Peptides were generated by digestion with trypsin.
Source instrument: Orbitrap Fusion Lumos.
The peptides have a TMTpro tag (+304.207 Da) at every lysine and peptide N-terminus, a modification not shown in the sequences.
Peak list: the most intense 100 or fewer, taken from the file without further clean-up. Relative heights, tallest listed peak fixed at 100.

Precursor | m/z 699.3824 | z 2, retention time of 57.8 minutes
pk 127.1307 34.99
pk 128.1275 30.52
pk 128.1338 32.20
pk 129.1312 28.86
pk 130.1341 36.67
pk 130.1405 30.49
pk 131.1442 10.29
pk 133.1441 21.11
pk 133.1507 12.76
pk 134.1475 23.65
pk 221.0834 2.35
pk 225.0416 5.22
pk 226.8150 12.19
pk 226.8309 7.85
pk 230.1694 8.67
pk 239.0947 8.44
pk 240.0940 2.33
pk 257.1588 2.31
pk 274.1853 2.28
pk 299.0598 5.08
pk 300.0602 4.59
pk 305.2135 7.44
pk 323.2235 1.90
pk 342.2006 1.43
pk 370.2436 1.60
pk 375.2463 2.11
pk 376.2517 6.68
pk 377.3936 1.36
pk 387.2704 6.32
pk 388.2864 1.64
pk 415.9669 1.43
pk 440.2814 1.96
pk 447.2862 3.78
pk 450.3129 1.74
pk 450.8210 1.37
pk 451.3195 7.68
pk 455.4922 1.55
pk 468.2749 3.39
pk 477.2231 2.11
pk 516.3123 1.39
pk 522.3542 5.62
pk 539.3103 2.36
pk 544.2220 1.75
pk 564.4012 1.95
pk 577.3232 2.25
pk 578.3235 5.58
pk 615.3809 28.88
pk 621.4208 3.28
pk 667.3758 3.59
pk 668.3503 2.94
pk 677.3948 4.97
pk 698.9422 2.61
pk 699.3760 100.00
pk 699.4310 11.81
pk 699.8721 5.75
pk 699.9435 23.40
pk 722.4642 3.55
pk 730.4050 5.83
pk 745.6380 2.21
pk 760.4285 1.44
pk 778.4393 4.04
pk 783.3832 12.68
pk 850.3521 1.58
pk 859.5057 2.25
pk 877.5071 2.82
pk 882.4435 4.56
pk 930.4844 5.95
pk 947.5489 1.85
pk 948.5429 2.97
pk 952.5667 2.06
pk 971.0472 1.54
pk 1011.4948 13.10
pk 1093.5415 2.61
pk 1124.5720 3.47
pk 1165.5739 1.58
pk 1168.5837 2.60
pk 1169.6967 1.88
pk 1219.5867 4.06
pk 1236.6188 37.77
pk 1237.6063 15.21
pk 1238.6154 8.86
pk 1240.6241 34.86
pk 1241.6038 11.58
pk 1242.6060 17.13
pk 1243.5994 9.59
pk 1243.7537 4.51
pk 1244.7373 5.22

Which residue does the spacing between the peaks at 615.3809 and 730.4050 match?
Here the gap is 115.0241, a match for aspartate (D) with its residue mass of 115.0269.

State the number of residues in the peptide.
9 residues in total.

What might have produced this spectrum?
YAEDVEIVR (confident, 99%)

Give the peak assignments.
[(274.1853, "y2"), (387.2704, "y3"), (516.3123, "y4"), (615.3809, "y5"), (730.4050, "y6"), (930.4844, "y8"), (468.2749, "b1"), (539.3103, "b2"), (668.3503, "b3"), (783.3832, "b4"), (882.4435, "b5"), (1011.4948, "b6"), (1124.5720, "b7"), (257.1588, "y2-NH3"), (370.2436, "y3-NH3"), (440.2814, "a1"), (699.3760, "prec++"), (342.2006, "internal VEI"), (305.2135, "whole tag"), (127.1307, "reporter ion"), (128.1275, "reporter ion"), (128.1338, "reporter ion"), (129.1312, "reporter ion"), (130.1341, "reporter ion"), (130.1405, "reporter ion"), (131.1442, "reporter ion"), (133.1441, "reporter ion"), (133.1507, "reporter ion"), (134.1475, "reporter ion"), (699.8721, "prec++ M+1")]
Likely interfering peptide: AAMVTVAK (2+), giving b2 447.2862, y1 451.3195, y2 522.3542, b3 578.3235, y3 621.4208, b4 677.3948, y4 722.4642, b5 778.4393, b6 877.5071, b7 948.5429